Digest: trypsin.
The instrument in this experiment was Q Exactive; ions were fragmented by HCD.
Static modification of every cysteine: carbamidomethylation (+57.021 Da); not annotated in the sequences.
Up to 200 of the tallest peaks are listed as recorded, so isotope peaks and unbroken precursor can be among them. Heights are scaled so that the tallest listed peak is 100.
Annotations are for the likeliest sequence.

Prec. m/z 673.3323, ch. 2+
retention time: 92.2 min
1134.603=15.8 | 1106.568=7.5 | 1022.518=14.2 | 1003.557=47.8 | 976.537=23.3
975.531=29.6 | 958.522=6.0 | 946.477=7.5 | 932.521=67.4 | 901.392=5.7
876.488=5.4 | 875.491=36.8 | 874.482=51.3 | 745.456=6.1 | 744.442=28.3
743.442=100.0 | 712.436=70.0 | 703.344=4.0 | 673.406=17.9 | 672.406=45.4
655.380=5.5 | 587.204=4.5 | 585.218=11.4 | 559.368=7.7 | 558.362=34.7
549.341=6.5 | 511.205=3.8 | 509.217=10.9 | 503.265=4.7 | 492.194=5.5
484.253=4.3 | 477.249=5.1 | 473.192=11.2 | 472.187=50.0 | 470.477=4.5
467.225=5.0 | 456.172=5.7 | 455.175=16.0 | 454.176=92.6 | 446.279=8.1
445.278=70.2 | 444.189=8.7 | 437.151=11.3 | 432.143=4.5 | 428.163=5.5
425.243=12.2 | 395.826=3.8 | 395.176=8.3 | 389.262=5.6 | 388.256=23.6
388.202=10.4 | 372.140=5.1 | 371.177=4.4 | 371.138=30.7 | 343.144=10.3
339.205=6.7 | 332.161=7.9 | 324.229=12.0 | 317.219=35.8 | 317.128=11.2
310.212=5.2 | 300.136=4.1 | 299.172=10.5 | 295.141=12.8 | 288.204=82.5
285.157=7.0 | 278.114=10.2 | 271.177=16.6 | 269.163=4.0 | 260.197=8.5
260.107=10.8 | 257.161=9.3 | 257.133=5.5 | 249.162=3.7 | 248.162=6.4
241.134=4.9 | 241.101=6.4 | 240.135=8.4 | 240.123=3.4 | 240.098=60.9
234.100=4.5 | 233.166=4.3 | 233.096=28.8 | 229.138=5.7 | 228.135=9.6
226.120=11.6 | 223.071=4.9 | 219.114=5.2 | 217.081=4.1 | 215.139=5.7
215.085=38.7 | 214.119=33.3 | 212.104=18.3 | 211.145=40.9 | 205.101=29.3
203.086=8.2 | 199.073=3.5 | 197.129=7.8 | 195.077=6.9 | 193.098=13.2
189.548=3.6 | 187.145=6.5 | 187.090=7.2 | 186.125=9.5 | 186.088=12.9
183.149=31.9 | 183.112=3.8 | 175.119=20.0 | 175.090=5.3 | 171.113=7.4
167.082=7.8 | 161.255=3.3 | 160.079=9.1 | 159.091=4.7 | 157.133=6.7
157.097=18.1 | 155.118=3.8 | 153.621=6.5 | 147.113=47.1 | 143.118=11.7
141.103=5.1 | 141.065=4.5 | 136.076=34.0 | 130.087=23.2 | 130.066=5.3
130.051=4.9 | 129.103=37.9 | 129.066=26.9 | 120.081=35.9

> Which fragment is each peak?
147.113 [y1 +K], 260.197 [y2 +L], 317.219 [y3 +G], 388.256 [y4 +A], 445.278 [y5 +G], 558.362 [y6 +I], 743.442 [y8 +AN], 874.482 [y9 +M], 975.531 [y10 +T], 1106.568 [y11 +M], 240.098 [b2 +(pyro)-QQ], 371.138 [b3 +M], 472.187 [b4 +T], 901.392 [b8], 129.103 [y1-H2O], 130.087 [y1-NH3], 655.380 [y7-NH3], 223.071 [b2-NH3], 454.176 [b4-H2O], 585.218 [b5-H2O], 212.104 [a2], 343.144 [a3], 444.189 [a4], 186.088 [internal GAG], 285.157 [internal NIG], 299.172 [internal ANI], 317.128 [internal MAN], 492.194 [internal QMTM], 241.101 [b2 13C], 372.140 [b3 13C], 389.262 [y4 13C], 446.279 [y5 13C], 455.175 [b4-H2O 13C], 473.192 [b4 13C], 559.368 [y6 13C], 744.442 [y8 13C], 875.491 [y9 13C], 876.488 [y9 13C2], 976.537 [y10 13C]

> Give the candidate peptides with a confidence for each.
(pyro)-QQMTMANIGAGLK (high, 99%)

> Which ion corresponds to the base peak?
mz=743.442; ion=y8; description=the last 8 residues (ANIGAGLK), charge 1+

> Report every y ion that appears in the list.
y1, y2, y3, y4, y5, y6, y8, y9, y10 and y11.

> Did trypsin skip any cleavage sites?
None.

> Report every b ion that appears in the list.
b2, b3, b4 and b8.